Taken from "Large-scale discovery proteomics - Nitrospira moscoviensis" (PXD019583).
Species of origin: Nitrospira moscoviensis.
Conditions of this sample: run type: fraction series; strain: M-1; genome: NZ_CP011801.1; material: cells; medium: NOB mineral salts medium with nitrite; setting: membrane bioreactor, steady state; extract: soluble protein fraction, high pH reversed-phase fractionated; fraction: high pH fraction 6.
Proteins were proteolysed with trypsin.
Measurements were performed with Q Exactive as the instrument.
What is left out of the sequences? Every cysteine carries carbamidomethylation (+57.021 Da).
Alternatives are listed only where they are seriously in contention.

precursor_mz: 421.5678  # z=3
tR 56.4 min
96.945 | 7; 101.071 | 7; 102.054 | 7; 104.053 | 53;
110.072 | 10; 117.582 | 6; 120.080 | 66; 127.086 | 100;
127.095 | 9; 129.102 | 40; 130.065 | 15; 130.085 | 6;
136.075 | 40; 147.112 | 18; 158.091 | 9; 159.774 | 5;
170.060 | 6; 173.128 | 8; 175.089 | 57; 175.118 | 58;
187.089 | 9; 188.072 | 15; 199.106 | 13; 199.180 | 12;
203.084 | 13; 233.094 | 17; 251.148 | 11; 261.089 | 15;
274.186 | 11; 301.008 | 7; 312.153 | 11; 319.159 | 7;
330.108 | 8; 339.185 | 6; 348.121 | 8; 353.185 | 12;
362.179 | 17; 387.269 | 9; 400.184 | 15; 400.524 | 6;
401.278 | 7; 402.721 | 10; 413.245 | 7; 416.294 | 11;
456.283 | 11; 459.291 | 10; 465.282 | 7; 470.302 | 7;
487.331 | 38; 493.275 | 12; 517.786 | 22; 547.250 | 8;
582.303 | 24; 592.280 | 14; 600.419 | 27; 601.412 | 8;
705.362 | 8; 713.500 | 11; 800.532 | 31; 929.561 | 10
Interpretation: AMMESLLAIKR (confidence 99%)
Molecular formula: C54H99N15O15S2
Monoisotopic mass: 1261.6886 Da
Error: -5.6 ppm
Intensity explained: 35%
Bonds covered: 8 of 10
Organism: Nitrospira moscoviensis
Measured neutral mass: 1261.682 Da
Order taken from the database: A1-M2, I9-K10
Annotated peaks: 102.054 (Imm-E), 104.053 (Imm-M), 158.091 (y1-NH3), 175.089 (a2), 175.118 (y1), 203.084 (b2), 330.108 (int(MES-H2O)), 348.121 (int(MES)), 416.294 (y3), 456.283 (y8-H2O++), 470.302 (y4-NH3), 487.331 (y4), 600.419 (y5), 713.500 (y6), 800.532 (y7), 929.561 (y8)
Looks chimeric with: KGPDGHLVFALPMGDK, charge 4, m/z 421.22; its peaks: 147.112 (y1), 319.159 (y3), 547.250 (y5), 592.280 (b6), 705.362 (b7)